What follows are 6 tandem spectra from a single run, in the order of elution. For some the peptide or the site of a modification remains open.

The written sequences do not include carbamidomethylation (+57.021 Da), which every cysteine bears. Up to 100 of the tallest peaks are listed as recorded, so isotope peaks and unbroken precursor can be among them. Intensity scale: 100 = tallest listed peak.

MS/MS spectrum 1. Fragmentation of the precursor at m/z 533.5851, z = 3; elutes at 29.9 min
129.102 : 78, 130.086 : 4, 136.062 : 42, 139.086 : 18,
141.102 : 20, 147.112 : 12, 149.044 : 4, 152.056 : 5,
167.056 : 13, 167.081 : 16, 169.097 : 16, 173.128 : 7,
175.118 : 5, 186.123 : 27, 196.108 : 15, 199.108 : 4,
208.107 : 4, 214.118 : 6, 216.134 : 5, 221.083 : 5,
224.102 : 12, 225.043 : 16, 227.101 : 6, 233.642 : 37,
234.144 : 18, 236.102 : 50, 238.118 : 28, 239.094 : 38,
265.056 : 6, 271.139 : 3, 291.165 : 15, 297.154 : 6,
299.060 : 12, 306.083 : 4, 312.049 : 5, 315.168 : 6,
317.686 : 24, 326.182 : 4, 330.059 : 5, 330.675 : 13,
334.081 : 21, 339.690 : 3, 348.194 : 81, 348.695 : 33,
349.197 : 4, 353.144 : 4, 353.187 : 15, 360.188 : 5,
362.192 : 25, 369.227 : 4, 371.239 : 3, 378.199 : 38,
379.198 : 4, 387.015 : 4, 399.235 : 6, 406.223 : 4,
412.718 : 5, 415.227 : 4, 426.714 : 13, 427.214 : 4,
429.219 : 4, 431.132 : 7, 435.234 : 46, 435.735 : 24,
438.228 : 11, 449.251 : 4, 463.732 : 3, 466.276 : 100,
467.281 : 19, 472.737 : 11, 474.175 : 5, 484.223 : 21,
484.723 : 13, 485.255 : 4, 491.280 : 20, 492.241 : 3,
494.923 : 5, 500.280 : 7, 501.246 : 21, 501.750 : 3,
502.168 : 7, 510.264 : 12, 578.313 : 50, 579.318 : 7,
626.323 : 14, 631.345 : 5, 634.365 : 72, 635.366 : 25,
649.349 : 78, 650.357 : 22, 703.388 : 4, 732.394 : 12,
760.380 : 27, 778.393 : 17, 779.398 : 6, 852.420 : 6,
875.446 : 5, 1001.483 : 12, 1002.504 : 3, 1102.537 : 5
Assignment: GKGGVTGS(+79.97)PEASISGSK, probability 0.99
Theoretical neutral mass: 1597.7349 Da; Precursor error: -0.9 ppm; Intensity explained: 37%; Bonds covered: 11 of 16; Species: Homo sapiens; Residues whose order the peaks leave open: G1-K2, G3-V5, G7-S8, G15-S16
Peak labels: [(649.349, "y7"), (129.102, "y1-H2O"), (578.313, "y6"), (378.199, "y4"), (186.123, "b2"), (760.380, "y8-H2O"), (362.192, "b9-H3PO4²⁺"), (650.357, "y7+i"), (501.246, "y11-H3PO4²⁺"), (491.280, "y5"), (778.393, "y8"), (169.097, "b2-NH3"), (291.165, "y3"), (626.323, "b8-H3PO4"), (426.714, "b10-H3PO4²⁺"), (1001.483, "y11-H3PO4"), (147.112, "y1"), (472.737, "y10-H3PO4²⁺"), (438.228, "y9²⁺"), (579.318, "y6+i"), (500.280, "b6"), (399.235, "b5"), (852.420, "b10-H3PO4"), (214.118, "int. GGV"), (315.168, "int. GGVT"), (779.398, "y8+i"), (631.345, "y7-H2O"), (360.188, "y4-H2O"), (875.446, "y9"), (216.134, "y2-H2O"), (1102.537, "y12-H3PO4"), (427.214, "b10-H3PO4²⁺+i"), (379.198, "y4+i"), (130.086, "y1-NH3"), (429.219, "y9-H2O²⁺"), (371.239, "a5"), (501.750, "y11-H3PO4²⁺+i")]

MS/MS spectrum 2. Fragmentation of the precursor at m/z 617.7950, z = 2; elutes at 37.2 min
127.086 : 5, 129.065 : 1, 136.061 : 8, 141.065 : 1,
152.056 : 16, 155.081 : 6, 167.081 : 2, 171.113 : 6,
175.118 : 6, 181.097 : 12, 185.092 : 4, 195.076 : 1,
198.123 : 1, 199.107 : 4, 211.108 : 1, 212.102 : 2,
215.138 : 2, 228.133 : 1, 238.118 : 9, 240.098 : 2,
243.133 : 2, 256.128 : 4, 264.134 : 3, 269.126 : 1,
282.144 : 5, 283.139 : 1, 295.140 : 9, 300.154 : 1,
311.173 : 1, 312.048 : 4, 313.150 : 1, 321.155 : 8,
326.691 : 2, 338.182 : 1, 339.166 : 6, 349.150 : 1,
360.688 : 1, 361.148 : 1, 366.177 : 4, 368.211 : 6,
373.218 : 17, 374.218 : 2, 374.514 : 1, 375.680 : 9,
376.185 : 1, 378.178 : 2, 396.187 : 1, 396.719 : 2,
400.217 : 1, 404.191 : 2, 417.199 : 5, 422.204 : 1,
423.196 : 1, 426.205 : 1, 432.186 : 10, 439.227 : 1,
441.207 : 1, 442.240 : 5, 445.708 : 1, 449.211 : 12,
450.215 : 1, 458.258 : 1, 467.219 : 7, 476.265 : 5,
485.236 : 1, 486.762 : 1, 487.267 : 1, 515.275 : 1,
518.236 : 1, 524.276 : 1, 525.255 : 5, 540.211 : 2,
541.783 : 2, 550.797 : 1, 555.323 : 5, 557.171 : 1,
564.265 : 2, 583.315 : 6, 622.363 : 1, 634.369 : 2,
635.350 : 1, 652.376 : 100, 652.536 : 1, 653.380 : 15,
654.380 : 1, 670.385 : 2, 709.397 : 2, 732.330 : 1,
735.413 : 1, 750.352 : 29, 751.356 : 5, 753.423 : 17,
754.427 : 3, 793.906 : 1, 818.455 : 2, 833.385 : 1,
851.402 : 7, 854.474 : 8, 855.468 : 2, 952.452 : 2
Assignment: AGGPTTPLS(+79.97)PTR, probability 0.99
Theoretical neutral mass: 1233.5755 Da; Precursor error: -0.0 ppm; Intensity explained: 68%; Bonds covered: 8 of 11; Species: Homo sapiens; Residues whose order the peaks leave open: A1-G2, P7-L8, P10-T11
Peak labels: [(652.376, "y6-H3PO4"), (750.352, "y6"), (753.423, "y7-H3PO4"), (373.218, "y3"), (653.380, "y6-H3PO4+i"), (181.097, "int. PT-H2O"), (238.118, "int. GPT-H2O"), (375.680, "y6²⁺"), (854.474, "y8-H3PO4"), (851.402, "y7"), (467.219, "b6-H2O"), (175.118, "y1"), (171.113, "int. PT-CO"), (155.081, "int. GP"), (525.255, "y9²⁺"), (476.265, "y9-H3PO4²⁺"), (127.086, "int. GP-CO"), (282.144, "int. PTT-H2O"), (442.240, "y4-H3PO4"), (751.356, "y6+i"), (555.323, "y5-H3PO4"), (417.199, "y7-H2O²⁺"), (199.107, "int. PT"), (256.128, "int. GPT"), (366.177, "b5-H2O"), (754.427, "y7-H3PO4+i"), (540.211, "y4"), (952.452, "y8"), (212.102, "int. GGP"), (326.691, "y6-H3PO4²⁺"), (374.218, "y3+i"), (129.065, "b2"), (283.139, "b4"), (300.154, "int. PTT"), (426.205, "y7²⁺"), (313.150, "int. GGPT"), (485.236, "b6"), (654.380, "y6-H3PO4+2i"), (376.185, "y6²⁺+i"), (833.385, "y7-H2O")]

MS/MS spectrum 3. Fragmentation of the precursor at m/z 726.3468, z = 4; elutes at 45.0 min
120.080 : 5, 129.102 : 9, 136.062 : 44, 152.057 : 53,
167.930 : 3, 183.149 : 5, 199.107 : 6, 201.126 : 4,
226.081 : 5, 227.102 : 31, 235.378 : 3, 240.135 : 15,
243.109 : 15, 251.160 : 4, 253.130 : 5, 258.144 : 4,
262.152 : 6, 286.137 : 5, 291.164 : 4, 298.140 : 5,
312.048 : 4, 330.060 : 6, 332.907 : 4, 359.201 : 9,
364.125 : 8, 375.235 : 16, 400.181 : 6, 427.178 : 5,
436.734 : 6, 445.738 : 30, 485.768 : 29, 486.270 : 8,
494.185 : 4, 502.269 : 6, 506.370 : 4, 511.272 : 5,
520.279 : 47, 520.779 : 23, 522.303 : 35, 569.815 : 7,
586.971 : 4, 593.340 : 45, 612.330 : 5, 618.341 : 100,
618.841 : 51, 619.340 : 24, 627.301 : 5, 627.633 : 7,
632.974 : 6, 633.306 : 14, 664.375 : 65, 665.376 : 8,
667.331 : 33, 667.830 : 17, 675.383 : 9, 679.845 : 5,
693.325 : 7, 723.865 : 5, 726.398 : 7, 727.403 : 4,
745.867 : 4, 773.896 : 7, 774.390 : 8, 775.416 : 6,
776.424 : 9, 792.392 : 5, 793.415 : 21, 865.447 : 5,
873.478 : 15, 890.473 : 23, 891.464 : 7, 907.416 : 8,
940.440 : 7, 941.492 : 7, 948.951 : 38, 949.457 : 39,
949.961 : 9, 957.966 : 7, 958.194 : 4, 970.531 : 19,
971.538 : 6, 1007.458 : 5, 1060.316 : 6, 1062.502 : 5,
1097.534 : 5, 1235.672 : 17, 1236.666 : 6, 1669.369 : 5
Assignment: KEKPELSEPSHLNGPS(+79.97)SDPEAAFLSR, probability 0.40 or KEKPELSEPSHLNGPSS(+79.97)DPEAAFLSR, probability 0.25 or KEKPELSEPS(+79.97)HLNGPSSDPEAAFLSR, probability 0.20
Species: Homo sapiens
Peak labels, assuming the first: [(664.375, "y6"), (593.340, "y5"), (522.303, "y4"), (445.738, "y8²⁺"), (890.473, "y8"), (793.415, "y7"), (375.235, "y3"), (240.135, "b2-H2O"), (633.306, "b17³⁺"), (665.376, "y6+i"), (940.440, "b17-H2O²⁺"), (957.966, "b18-H3PO4²⁺"), (941.492, "b8"), (773.896, "b14²⁺"), (262.152, "y2"), (775.416, "y7-H2O"), (436.734, "y8-H2O²⁺"), (298.140, "int. PEA"), (679.845, "b12-NH3²⁺"), (120.080, "Imm-F"), (511.272, "b9-NH3²⁺"), (612.330, "b5"), (258.144, "b2")]

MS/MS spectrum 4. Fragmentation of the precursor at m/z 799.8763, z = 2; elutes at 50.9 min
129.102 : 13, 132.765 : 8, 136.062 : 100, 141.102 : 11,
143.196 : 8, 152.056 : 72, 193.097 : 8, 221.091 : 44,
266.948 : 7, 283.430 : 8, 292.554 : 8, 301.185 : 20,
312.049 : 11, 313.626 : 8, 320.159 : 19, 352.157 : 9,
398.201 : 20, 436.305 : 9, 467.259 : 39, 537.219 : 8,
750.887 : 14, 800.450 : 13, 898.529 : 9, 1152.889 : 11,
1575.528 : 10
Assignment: GYVLGETSNLPS(+79.97)PGK, probability 0.90
Theoretical neutral mass: 1597.7389 Da; Precursor error: -0.5 ppm; Intensity explained: 32%; Bonds covered: 3 of 14; Species: Homo sapiens; Residues whose order the peaks leave open: G1-Y2, L4-S12, P13-K15
Peak labels: [(221.091, "b2"), (467.259, "y5-H3PO4"), (301.185, "y3"), (320.159, "b3"), (750.887, "precursor-H3PO4²⁺"), (129.102, "y1-H2O"), (193.097, "a2")]

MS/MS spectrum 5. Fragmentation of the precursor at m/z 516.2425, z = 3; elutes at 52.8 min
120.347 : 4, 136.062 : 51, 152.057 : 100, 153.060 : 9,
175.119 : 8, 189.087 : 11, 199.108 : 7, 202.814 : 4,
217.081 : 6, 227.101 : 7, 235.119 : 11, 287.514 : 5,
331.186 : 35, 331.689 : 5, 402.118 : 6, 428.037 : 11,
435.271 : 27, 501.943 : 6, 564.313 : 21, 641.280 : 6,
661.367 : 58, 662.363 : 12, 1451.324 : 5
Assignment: no confident match

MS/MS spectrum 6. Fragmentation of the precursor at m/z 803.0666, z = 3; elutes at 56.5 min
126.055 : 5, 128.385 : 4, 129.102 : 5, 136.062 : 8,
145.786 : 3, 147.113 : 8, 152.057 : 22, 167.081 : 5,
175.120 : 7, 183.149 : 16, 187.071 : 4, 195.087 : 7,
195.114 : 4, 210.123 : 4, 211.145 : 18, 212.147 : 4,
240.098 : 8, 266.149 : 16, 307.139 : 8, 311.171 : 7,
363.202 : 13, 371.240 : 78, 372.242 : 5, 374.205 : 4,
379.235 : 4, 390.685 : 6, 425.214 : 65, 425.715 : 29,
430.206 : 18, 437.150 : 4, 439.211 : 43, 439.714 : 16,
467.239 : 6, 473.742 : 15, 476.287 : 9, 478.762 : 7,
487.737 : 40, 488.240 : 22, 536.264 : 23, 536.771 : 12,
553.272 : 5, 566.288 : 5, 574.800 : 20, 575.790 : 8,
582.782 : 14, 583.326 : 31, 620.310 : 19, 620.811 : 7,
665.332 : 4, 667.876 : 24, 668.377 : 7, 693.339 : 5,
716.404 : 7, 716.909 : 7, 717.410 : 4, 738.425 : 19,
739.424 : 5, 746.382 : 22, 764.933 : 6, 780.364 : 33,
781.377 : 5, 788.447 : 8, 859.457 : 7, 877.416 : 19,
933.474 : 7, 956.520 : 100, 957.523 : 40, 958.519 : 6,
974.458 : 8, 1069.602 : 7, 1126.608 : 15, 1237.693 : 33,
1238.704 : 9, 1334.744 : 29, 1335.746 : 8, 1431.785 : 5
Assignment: no reliable match

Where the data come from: Sample origin: Homo sapiens. Digestion was done with trypsin. MS2 spectra: HCD, acquired on Q Exactive Plus.